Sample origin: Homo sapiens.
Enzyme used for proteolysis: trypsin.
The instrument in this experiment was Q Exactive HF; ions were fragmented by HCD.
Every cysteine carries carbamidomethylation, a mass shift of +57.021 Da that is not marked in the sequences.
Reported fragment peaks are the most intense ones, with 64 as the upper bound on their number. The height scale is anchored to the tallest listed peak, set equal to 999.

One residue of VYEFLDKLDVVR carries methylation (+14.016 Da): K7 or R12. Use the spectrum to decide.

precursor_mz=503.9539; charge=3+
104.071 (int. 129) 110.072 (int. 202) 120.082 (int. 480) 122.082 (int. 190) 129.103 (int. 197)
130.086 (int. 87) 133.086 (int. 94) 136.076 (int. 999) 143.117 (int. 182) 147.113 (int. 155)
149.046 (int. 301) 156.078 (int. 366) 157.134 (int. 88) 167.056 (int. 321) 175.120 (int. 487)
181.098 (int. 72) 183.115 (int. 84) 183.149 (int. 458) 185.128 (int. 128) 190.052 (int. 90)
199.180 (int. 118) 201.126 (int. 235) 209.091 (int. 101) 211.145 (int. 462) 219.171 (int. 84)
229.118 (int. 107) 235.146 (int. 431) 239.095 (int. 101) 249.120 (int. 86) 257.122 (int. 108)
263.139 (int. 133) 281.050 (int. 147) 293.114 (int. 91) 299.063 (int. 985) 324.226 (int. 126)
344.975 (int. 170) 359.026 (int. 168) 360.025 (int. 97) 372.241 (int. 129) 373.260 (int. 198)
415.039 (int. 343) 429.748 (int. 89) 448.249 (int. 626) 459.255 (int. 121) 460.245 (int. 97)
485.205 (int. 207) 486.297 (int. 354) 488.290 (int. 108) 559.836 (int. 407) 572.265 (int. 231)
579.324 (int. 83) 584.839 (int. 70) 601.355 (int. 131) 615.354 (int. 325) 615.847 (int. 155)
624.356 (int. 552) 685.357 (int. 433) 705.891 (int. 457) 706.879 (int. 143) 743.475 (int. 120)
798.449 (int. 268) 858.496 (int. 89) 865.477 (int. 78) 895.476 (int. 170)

The modified residue is K7: VYEFLDK[+14.0157]LDVVR. Modification at K7 explains y1 at 175.120, y3 at 373.260 and y5 at 601.355; modification at R12 does not.

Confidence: 90%
Annotated peaks: 136.076 (immonium Y); 624.356 (y10^2+); 175.120 (y1); 120.082 (immonium F); 705.891 (y11^2+); 235.146 (a2); 559.836 (y9^2+); 486.297 (y8^2+); 615.354 (y10-H2O^2+); 373.260 (y3); 615.847 (y10-NH3^2+); 263.139 (b2); 601.355 (y5); 372.241 (y6^2+); 743.475 (y6); 488.290 (y4); 429.748 (y7^2+); 858.496 (y7)